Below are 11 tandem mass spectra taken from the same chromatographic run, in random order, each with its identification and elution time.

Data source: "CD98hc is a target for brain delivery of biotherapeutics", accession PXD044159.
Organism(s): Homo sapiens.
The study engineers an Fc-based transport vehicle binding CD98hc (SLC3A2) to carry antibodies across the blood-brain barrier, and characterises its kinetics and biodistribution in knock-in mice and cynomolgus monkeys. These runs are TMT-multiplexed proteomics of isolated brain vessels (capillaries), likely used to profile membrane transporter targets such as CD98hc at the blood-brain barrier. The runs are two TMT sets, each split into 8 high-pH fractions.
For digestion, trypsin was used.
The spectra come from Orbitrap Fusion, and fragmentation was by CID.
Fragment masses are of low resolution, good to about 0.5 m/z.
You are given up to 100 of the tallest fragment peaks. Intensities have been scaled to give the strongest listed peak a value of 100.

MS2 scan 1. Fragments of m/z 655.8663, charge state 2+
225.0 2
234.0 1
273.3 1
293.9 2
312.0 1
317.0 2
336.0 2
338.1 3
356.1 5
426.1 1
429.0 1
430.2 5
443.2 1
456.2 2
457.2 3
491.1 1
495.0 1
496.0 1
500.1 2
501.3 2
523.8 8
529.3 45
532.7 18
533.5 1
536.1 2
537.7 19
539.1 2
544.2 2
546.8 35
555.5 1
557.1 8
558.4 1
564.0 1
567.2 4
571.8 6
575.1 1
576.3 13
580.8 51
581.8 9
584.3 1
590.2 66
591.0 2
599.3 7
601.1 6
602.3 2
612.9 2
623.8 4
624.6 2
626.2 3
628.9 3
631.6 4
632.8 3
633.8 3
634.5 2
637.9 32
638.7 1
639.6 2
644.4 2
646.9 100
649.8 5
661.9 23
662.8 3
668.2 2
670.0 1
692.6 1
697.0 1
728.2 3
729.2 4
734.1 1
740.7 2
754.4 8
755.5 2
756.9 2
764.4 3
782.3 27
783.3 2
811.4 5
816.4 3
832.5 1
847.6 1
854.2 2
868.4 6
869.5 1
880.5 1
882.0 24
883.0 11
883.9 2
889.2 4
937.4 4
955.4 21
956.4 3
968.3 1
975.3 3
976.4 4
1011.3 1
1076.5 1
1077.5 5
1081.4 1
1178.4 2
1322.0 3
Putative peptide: (+229.16)-SIVPQGGSHSL [0.99]
Labelled peaks:
| m/z | ion |
|---|---|
| 317.0 | b1 |
| 338.1 | y3-H2O |
| 356.1 | y3 |
| 430.2 | b2 |
| 501.3 | a3 |
| 529.3 | b3 |
| 537.7 | b9-H2O++ |
| 539.1 | y6-H2O |
| 546.8 | b9++ |
| 557.1 | y6 |
| 590.2 | b10++ |
| 626.2 | b4 |
| 646.9 | p-H2O++ |
| 668.2 | y7-NH3 |
| 754.4 | b5 |
| 755.5 | b5 M+1 |
| 764.4 | y8-H2O |
| 782.3 | y8 |
| 783.3 | y8 M+1 |
| 811.4 | b6 |
| 868.4 | b7 |
| 869.5 | b7 M+1 |
| 937.4 | b8-H2O |
| 955.4 | b8 |
| 956.4 | b8 M+1 |
| 976.4 | y10-H2O |
RT (min): 44.8

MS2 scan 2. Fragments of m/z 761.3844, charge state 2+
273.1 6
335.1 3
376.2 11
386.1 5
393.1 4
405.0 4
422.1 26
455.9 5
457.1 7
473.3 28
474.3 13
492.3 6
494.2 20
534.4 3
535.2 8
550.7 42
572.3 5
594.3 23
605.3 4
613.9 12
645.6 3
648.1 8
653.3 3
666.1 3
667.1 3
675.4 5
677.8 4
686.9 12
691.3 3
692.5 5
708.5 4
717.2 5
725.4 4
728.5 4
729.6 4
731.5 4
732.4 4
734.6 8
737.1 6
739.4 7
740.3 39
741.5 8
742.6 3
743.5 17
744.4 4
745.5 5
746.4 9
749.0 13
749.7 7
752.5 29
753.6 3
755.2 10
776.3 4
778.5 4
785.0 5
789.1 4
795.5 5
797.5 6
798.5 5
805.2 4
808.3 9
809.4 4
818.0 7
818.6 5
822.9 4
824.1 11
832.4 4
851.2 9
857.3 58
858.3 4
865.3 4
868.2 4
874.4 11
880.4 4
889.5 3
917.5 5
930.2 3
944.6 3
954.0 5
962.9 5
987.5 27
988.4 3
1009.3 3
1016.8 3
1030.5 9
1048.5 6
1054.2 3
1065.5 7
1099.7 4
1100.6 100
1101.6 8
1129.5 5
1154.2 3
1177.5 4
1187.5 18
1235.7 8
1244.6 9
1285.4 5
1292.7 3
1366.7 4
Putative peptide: (+229.16)-QVC(+57.02)EQLISGQM [0.99]
Labelled peaks:
| m/z | ion |
|---|---|
| 335.1 | y3 |
| 422.1 | y4 |
| 535.2 | y5 |
| 746.4 | b4 |
| 752.5 | p-H2O++ |
| 776.3 | y7 |
| 857.3 | b5-NH3 |
| 858.3 | b5-NH3 M+1 |
| 874.4 | b5 |
| 987.5 | b6 |
| 988.4 | b6 M+1 |
| 1065.5 | y9 |
| 1100.6 | b7 |
| 1101.6 | b7 M+1 |
| 1187.5 | b8 |
| 1244.6 | b9 |
RT (min): 102.8

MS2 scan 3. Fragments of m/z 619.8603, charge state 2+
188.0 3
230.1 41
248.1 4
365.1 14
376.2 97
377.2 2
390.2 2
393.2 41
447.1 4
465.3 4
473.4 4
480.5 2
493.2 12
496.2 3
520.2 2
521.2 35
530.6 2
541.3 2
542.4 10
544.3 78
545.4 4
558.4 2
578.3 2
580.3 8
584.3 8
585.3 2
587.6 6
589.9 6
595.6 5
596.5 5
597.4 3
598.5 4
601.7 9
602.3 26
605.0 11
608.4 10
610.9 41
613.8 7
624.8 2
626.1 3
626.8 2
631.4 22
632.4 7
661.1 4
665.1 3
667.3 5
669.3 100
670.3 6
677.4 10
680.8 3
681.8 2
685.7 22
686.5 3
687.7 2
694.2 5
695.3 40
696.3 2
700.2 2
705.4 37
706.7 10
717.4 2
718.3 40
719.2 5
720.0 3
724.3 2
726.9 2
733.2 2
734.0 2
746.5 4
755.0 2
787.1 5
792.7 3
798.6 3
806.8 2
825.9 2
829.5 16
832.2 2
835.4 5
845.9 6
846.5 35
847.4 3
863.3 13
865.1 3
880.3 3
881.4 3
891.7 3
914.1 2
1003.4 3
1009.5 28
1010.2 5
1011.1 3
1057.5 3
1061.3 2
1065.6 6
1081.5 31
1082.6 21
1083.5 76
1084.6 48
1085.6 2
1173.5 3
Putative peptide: (+229.16)-YQSSPAK(+229.16) [0.99]
Labelled peaks:
| m/z | ion |
|---|---|
| 365.1 | a1 |
| 376.2 | y1 |
| 377.2 | y1 M+1 |
| 393.2 | b1 |
| 493.2 | a2 |
| 521.2 | b2 |
| 544.3 | y3 |
| 545.4 | y3 M+1 |
| 580.3 | a3 |
| 608.4 | b3 |
| 610.9 | p-H2O++ |
| 631.4 | y4 |
| 632.4 | y4 M+1 |
| 667.3 | a4 |
| 677.4 | b4-H2O |
| 695.3 | b4 |
| 696.3 | b4 M+1 |
| 718.3 | y5 |
| 719.2 | y5 M+1 |
| 829.5 | y6-NH3 |
| 835.4 | a6 |
| 846.5 | y6 |
| 847.4 | y6 M+1 |
| 863.3 | b6 |
RT (min): 16.8

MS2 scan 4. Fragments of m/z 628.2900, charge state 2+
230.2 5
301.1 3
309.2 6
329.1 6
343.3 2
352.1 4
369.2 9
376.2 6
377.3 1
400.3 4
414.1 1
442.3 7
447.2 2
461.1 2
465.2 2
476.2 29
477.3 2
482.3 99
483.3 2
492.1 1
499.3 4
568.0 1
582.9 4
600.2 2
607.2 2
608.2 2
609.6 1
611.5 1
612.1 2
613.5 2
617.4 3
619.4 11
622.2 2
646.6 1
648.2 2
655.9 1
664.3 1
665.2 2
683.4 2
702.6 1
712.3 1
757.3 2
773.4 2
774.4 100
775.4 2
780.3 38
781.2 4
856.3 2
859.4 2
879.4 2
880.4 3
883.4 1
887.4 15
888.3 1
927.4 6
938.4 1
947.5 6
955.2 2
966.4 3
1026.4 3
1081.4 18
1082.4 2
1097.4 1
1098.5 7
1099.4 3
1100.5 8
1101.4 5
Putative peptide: (+229.16)-AC(+57.02)FGDWDR [0.99]
Labelled peaks:
| m/z | ion |
|---|---|
| 301.1 | b1 |
| 461.1 | b2 |
| 476.2 | y3 |
| 477.3 | y3 M+1 |
| 608.2 | b3 |
| 619.4 | p-H2O++ |
| 780.3 | b5 |
| 781.2 | b5 M+1 |
| 966.4 | b6 |
| 1081.4 | b7 |
| 1082.4 | b7 M+1 |
RT (min): 58.4

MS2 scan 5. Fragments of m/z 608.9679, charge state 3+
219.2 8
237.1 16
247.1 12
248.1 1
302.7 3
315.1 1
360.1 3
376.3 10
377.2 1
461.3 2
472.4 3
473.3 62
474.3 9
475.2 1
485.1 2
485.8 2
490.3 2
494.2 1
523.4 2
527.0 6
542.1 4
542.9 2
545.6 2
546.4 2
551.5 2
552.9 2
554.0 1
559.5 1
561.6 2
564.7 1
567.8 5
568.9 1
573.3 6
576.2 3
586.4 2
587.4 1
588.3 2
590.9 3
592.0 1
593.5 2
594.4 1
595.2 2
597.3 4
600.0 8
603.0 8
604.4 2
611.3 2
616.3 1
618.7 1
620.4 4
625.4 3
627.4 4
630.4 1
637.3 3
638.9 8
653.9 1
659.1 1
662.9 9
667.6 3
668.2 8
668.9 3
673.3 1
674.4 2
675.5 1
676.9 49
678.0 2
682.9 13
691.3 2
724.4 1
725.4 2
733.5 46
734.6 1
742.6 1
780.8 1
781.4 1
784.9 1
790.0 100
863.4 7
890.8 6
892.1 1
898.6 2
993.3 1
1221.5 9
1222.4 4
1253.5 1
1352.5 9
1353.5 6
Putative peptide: VFITDDFHDMMPK(+229.16) [0.99]
Labelled peaks:
| m/z | ion |
|---|---|
| 219.2 | a2 |
| 237.1 | y2++ |
| 247.1 | b2 |
| 302.7 | y3++ |
| 360.1 | b3 |
| 376.3 | y1 |
| 377.2 | y1 M+1 |
| 461.3 | b4 |
| 473.3 | y2 |
| 474.3 | y2 M+1 |
| 567.8 | y7++ |
| 576.2 | b5 |
| 611.3 | b10++ |
| 625.4 | y8++ |
| 676.9 | b11++ |
| 682.9 | y9++ |
| 691.3 | b6 |
| 725.4 | b12++ |
| 733.5 | y10++ |
| 790.0 | y11++ |
| 863.4 | y12++ |
| 1221.5 | b10 |
| 1222.4 | b10 M+1 |
| 1352.5 | b11 |
| 1353.5 | b11 M+1 |
RT (min): 121.2

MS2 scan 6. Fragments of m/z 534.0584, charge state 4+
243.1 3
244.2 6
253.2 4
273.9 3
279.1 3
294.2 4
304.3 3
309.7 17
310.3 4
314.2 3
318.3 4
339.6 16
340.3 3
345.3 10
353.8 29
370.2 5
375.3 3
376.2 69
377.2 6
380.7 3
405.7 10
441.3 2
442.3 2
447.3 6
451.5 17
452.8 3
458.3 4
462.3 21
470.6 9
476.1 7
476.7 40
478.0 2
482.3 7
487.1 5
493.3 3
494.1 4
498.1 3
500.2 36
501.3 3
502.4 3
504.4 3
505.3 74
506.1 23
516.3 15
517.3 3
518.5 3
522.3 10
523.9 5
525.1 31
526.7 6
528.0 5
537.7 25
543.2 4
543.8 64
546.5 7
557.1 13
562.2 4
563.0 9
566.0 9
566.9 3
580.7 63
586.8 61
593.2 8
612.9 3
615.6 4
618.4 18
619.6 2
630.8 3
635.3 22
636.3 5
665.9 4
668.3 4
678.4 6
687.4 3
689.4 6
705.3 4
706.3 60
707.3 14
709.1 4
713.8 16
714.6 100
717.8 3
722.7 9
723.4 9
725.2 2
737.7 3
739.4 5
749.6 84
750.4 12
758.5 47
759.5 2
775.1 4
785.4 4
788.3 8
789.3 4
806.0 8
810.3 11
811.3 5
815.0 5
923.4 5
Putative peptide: GHVDILAPTVQELAALEK(+229.16) [0.99]
Labelled peaks:
| m/z | ion |
|---|---|
| 294.2 | b3 |
| 309.7 | y3++ |
| 345.3 | y4++ |
| 353.8 | b7++ |
| 376.2 | y1 |
| 377.2 | y1 M+1 |
| 505.3 | y2 |
| 506.1 | y2 M+1 |
| 522.3 | b5 |
| 566.0 | y8++ or b11++ |
| 618.4 | y3 |
| 635.3 | b6 |
| 636.3 | b6 M+1 |
| 665.9 | y10++ |
| 689.4 | y4 |
| 706.3 | b7 |
| 707.3 | b7 M+1 |
| 714.6 | y11++ |
| 723.4 | b14++ |
| 749.6 | b15-H2O++ or y12++ |
| 758.5 | b15++ |
| 806.0 | b16-H2O++ |
RT (min): 153.3

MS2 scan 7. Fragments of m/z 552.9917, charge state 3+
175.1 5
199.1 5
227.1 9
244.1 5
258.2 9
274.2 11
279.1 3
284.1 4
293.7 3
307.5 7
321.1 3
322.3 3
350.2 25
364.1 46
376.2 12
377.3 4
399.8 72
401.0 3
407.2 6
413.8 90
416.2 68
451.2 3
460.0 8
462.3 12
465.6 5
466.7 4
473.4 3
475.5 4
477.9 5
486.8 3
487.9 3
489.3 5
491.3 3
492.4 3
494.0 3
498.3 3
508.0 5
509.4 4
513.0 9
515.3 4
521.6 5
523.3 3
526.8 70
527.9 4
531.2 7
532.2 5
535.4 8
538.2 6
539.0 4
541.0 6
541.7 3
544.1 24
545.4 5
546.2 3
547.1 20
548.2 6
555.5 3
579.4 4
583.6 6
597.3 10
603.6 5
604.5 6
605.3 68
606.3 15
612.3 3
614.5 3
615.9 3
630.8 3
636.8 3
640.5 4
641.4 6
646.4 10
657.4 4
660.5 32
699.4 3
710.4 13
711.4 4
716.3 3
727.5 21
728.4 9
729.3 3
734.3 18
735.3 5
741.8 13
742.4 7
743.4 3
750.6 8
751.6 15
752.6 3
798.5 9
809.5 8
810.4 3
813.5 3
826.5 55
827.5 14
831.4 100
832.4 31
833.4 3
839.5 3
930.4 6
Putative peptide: (+229.16)-REVLVPEGPLYR [0.99]
Labelled peaks:
| m/z | ion |
|---|---|
| 175.1 | y1 |
| 258.2 | b2++ |
| 364.1 | b4++ |
| 413.8 | b5++ |
| 416.2 | y7++ |
| 451.2 | y3 |
| 462.3 | b6++ |
| 498.3 | b2-NH3 |
| 515.3 | b2 |
| 526.8 | b7++ |
| 547.1 | p-H2O+++ |
| 597.3 | b3-NH3 |
| 605.3 | y5 |
| 606.3 | y5 M+1 |
| 660.5 | b10++ |
| 710.4 | b4-NH3 |
| 711.4 | b4-NH3 M+1 |
| 727.5 | b4 |
| 728.4 | b4 M+1 |
| 734.3 | y6 |
| 735.3 | y6 M+1 |
| 741.8 | b11++ |
| 798.5 | a5 |
| 809.5 | b5-NH3 |
| 810.4 | b5-NH3 M+1 |
| 826.5 | b5 |
| 827.5 | b5 M+1 |
| 831.4 | y7 |
| 832.4 | y7 M+1 |
| 930.4 | y8 |
RT (min): 64.9

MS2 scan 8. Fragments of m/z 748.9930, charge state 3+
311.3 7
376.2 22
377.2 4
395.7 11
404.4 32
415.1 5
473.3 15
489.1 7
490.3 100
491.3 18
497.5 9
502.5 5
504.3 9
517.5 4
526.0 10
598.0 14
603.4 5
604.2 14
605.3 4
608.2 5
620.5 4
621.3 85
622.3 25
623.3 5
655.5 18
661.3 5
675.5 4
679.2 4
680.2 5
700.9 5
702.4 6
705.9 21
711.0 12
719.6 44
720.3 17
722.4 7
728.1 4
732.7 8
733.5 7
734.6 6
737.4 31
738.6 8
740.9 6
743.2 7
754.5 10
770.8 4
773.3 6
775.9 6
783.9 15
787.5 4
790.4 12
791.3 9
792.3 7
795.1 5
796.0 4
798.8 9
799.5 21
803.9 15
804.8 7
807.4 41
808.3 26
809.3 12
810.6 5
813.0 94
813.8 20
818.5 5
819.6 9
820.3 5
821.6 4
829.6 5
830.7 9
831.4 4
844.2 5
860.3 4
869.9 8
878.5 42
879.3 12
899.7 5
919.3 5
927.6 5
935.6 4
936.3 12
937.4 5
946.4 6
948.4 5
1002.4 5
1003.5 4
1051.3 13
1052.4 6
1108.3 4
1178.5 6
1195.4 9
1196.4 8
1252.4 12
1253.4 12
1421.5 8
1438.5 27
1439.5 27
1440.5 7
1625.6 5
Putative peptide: FEGNC(+57.02)AEQDGSGWWMNK(+229.16) [0.99]
Labelled peaks:
| m/z | ion |
|---|---|
| 311.3 | y3++ |
| 376.2 | y1 |
| 377.2 | y1 M+1 |
| 404.4 | y4++ |
| 473.3 | y2-NH3 |
| 490.3 | y2 |
| 491.3 | y2 M+1 |
| 497.5 | y5++ |
| 526.0 | y6++ or b9++ |
| 598.0 | y8++ |
| 603.4 | y3-H2O |
| 604.2 | y3-NH3 |
| 605.3 | y3-NH3 M+1 |
| 608.2 | b5 |
| 621.3 | y3 |
| 622.3 | y3 M+1 |
| 655.5 | y9++ |
| 661.3 | b6-H2O |
| 679.2 | b6 |
| 720.3 | b13++ |
| 783.9 | y11++ |
| 790.4 | y4-NH3 |
| 803.9 | b14-H2O++ |
| 807.4 | y4 |
| 813.0 | b14++ |
| 819.6 | y12++ |
| 878.5 | b15++ |
| 919.3 | b8-NH3 |
| 936.3 | b8 |
| 937.4 | b8 M+1 |
| 1051.3 | b9 |
| 1052.4 | b9 M+1 |
| 1108.3 | b10 |
| 1195.4 | b11 |
| 1196.4 | b11 M+1 |
| 1252.4 | b12 |
| 1253.4 | b12 M+1 |
| 1421.5 | b13-NH3 |
| 1438.5 | b13 |
| 1439.5 | b13 M+1 |
RT (min): 93.5

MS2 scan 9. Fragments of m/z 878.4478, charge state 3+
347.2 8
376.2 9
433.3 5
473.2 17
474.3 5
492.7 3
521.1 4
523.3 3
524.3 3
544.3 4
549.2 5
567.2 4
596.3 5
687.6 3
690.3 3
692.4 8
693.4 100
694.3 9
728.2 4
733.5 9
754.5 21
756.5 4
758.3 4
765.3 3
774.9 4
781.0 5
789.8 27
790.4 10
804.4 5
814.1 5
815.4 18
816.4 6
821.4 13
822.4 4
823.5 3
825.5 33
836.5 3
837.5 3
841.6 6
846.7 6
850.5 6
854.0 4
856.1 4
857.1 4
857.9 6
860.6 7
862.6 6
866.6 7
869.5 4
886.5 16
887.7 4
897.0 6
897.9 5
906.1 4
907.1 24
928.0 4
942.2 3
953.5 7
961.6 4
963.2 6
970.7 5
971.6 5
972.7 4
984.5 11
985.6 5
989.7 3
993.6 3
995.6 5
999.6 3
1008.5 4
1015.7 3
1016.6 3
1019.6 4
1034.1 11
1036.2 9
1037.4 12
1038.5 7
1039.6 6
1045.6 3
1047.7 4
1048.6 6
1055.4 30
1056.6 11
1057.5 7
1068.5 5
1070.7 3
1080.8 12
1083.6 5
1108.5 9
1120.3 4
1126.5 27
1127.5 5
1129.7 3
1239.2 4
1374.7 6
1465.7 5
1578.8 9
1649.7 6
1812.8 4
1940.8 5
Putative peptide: TFC(+57.02)GTPDYIAPEIIAYQPYGK(+229.16) [0.99]
Labelled peaks:
| m/z | ion |
|---|---|
| 347.2 | y4++ |
| 376.2 | y1 |
| 433.3 | y2 |
| 549.2 | b5-H2O |
| 567.2 | b5 |
| 596.3 | y3 |
| 693.4 | y4 |
| 694.3 | y4 M+1 |
| 733.5 | b13++ |
| 754.5 | y11++ |
| 789.8 | b14++ or y12++ |
| 821.4 | y5 |
| 822.4 | y5 M+1 |
| 825.5 | b15++ |
| 907.1 | b16++ |
| 928.0 | y14++ |
| 984.5 | y6 |
| 1019.6 | b18++ |
| 1034.1 | y16++ |
| 1037.4 | b9-H2O |
| 1038.5 | b9-H2O M+1 |
| 1055.4 | b9 |
| 1056.6 | b9 M+1 |
| 1108.5 | b10-H2O |
| 1126.5 | b10 |
| 1127.5 | b10 M+1 |
| 1129.7 | b20++ |
| 1465.7 | b13 |
| 1578.8 | b14 or y12 |
| 1649.7 | b15 |
| 1812.8 | b16 |
RT (min): 153.8

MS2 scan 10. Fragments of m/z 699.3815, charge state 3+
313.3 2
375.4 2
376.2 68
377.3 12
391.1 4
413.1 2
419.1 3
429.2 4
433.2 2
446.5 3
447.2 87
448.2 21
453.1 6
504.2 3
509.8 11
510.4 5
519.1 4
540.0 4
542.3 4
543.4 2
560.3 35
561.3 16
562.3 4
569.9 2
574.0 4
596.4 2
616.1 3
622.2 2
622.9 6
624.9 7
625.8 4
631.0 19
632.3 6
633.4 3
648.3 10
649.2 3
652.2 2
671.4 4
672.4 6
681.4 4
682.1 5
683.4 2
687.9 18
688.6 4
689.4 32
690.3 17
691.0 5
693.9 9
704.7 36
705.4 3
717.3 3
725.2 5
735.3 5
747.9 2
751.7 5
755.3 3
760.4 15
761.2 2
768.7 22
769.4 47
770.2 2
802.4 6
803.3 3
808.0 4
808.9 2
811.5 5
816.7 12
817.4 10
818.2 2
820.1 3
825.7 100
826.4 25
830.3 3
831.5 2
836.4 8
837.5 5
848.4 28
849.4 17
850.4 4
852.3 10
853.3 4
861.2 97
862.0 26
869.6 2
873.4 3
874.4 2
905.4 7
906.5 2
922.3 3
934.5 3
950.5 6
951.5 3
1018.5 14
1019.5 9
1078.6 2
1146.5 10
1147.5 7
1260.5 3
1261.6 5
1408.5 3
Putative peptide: (+229.16)-DSSESIGLQNFEIAK(+229.16) [0.99]
Labelled peaks:
| m/z | ion |
|---|---|
| 376.2 | y1 |
| 377.3 | y1 M+1 |
| 429.2 | y2-H2O |
| 447.2 | y2 |
| 448.2 | y2 M+1 |
| 509.8 | b8++ |
| 519.1 | b3 |
| 560.3 | y3 |
| 561.3 | y3 M+1 |
| 596.4 | y8++ |
| 624.9 | y9++ |
| 631.0 | b10++ |
| 648.3 | b4 |
| 649.2 | b4 M+1 |
| 671.4 | y4-H2O |
| 681.4 | y10++ |
| 689.4 | y4 |
| 690.3 | y4 M+1 |
| 704.7 | b11++ |
| 717.3 | b5-H2O |
| 735.3 | b5 |
| 760.4 | b12-H2O++ or b12-NH3++ |
| 769.4 | b12++ |
| 816.7 | b13-H2O++ |
| 825.7 | b13++ |
| 836.4 | y5 |
| 837.5 | y5 M+1 |
| 848.4 | b6 |
| 849.4 | b6 M+1 |
| 861.2 | b14++ |
| 905.4 | b7 |
| 906.5 | b7 M+1 |
| 950.5 | y6 |
| 951.5 | y6 M+1 |
| 1018.5 | b8 |
| 1019.5 | b8 M+1 |
| 1078.6 | y7 |
| 1146.5 | b9 |
| 1147.5 | b9 M+1 |
| 1260.5 | b10 |
RT (min): 127.8

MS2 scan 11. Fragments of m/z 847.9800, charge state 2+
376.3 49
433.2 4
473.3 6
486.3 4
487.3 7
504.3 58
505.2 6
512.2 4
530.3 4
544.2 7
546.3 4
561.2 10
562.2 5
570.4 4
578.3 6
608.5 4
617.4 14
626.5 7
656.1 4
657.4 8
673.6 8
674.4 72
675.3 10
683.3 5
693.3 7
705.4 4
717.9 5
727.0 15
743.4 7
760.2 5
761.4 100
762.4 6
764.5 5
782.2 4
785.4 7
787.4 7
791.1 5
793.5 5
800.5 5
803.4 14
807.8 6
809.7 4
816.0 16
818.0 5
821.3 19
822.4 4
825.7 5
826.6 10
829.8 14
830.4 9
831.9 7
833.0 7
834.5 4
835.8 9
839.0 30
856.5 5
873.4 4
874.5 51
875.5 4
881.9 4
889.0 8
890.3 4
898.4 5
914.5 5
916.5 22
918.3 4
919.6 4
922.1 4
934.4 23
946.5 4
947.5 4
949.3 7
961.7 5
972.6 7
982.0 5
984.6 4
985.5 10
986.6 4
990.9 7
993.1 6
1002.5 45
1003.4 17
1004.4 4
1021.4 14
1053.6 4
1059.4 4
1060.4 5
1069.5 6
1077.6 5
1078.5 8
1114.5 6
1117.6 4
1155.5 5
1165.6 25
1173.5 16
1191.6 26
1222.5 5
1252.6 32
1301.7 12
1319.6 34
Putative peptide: LESLSYQLSGLQK(+229.16) [0.99]
Labelled peaks:
| m/z | ion |
|---|---|
| 376.3 | y1 |
| 486.3 | y2-H2O |
| 487.3 | y2-NH3 |
| 504.3 | y2 |
| 505.2 | y2 M+1 |
| 512.2 | b5-H2O |
| 530.3 | b5 |
| 617.4 | y3 |
| 657.4 | y4-NH3 |
| 674.4 | y4 |
| 693.3 | b6 |
| 727.0 | y11++ |
| 743.4 | y5-H2O |
| 761.4 | y5 |
| 762.4 | y5 M+1 |
| 803.4 | b7-H2O |
| 821.3 | b7 |
| 822.4 | b7 M+1 |
| 839.0 | p-H2O++ |
| 856.5 | y6-H2O |
| 874.5 | y6 |
| 875.5 | y6 M+1 |
| 916.5 | b8-H2O |
| 934.4 | b8 |
| 984.6 | y7-H2O |
| 985.5 | y7-NH3 |
| 986.6 | y7-NH3 M+1 |
| 1002.5 | y7 |
| 1021.4 | b9 |
| 1060.4 | b10-H2O |
| 1078.5 | b10 |
| 1165.6 | y8 |
| 1173.5 | b11-H2O |
| 1191.6 | b11 |
| 1252.6 | y9 |
| 1319.6 | b12 |
RT (min): 102.5